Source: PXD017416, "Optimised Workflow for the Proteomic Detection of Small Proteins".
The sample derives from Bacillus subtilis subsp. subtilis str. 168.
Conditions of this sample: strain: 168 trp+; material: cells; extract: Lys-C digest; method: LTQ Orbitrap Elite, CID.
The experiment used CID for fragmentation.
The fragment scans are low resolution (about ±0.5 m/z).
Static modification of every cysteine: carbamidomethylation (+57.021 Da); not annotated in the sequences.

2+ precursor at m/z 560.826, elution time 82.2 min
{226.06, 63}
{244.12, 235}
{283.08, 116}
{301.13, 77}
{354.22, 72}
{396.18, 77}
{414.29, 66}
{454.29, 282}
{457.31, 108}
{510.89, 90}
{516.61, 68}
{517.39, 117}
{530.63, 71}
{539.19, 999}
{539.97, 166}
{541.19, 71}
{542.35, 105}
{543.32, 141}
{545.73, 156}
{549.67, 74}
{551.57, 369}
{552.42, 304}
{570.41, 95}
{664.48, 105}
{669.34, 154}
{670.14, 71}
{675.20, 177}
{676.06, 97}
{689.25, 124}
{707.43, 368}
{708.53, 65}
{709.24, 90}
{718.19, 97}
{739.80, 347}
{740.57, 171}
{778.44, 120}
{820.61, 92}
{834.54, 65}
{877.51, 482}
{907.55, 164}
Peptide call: (carb)-GISLHLNVPK
Conf.: 0.90
Modified residues: carbamylation on the N-terminus | Calculated mass: 1119.6400 Da | Intensity explained: 44% | Cleavages seen: 8 of 9 | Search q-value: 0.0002 | Order not fixed by the main ion series: P9-K10
Assigned peaks:
m/z 244.12: y2
m/z 283.08: b3-H2O
m/z 301.13: b3
m/z 354.22: y6^2
m/z 396.18: b4-H2O
m/z 414.29: b4
m/z 454.29: y8^2
m/z 457.31: y4
m/z 510.89: y9^2
m/z 551.57: prec-H2O^2
m/z 570.41: y5
m/z 664.48: b6
m/z 707.43: y6
m/z 708.53: y6 isotope
m/z 778.44: b7
m/z 820.61: y7
m/z 877.51: b8
m/z 907.55: y8